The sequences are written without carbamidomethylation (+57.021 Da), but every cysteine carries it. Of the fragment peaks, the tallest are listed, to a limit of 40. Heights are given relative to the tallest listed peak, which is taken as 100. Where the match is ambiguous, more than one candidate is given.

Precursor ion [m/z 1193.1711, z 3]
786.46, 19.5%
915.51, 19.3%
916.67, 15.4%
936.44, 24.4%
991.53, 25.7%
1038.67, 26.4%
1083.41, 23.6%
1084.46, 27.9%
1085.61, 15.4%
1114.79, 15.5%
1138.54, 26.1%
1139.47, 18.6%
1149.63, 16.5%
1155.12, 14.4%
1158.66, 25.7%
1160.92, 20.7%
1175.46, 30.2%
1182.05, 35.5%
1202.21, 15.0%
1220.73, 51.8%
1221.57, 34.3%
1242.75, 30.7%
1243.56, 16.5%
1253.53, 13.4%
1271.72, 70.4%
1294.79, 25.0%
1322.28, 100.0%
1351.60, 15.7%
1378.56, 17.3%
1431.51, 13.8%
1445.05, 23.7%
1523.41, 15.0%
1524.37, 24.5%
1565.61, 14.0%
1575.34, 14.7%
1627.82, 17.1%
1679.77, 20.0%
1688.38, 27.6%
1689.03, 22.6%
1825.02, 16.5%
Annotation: {"991.53": "y10", "1138.54": "y11", "1627.82": "y15", "1242.75": "y22²⁺", "1378.56": "y25²⁺", "936.44": "b8", "1351.60": "b12", "1220.73": "b21²⁺", "1523.41": "b27²⁺", "1155.12": "b20-H2O²⁺", "1139.47": "y11 iso1"}
Best candidate: M(ox)EGPTCMITGPCCPNDIDFNIFGQDGTTEVGK (60%); alternatively MEGPTCM(ox)ITGPCCPNDIDFNIFGQDGTTEVGK (30%)

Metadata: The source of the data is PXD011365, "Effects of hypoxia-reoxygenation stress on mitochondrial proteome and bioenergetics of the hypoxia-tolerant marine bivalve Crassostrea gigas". The sample derives from Magallana gigas. The proteins had been digested by trypsin. Fragment masses are of low resolution, good to about 0.5 m/z.